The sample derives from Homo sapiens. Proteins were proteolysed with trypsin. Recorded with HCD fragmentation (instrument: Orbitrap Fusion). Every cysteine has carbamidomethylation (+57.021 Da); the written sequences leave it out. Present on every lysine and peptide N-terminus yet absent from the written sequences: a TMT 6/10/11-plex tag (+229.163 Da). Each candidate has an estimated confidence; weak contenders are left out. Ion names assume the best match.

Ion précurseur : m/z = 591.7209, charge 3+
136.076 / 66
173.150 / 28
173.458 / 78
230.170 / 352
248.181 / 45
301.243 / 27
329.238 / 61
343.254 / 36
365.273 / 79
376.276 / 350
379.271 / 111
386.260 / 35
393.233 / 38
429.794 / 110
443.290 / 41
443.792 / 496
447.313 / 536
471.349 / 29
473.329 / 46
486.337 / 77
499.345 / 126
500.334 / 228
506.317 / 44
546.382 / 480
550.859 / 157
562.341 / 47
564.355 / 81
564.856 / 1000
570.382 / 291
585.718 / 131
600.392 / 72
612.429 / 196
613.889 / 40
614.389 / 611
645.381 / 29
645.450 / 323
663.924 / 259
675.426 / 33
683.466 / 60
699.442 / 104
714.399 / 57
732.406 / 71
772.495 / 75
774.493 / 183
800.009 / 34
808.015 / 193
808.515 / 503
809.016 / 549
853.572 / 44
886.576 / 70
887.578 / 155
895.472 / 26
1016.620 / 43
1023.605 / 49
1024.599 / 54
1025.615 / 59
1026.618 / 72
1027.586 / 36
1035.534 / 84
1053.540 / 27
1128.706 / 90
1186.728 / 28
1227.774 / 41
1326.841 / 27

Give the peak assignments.
376.276 is y_1, 447.313 is y_2, 546.382 is y_3, 645.450 is y_4, 774.493 is y_5, 887.578 is y_6, 1016.620 is y_7, 1186.728 is y_9, 379.271 is b_3 2+, 886.576 is b_4, 443.792 is b_4 2+, 500.334 is b_5 2+, 1128.706 is b_6, 564.856 is b_6 2+, 1227.774 is b_7, 614.389 is b_7 2+, 1326.841 is b_8, 663.924 is b_8 2+, 699.442 is b_9 2+, 585.718 is prec-H2O 3+, 230.170 is cleaved tag

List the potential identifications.
KGLELEVVAK
Chance of being right: 99%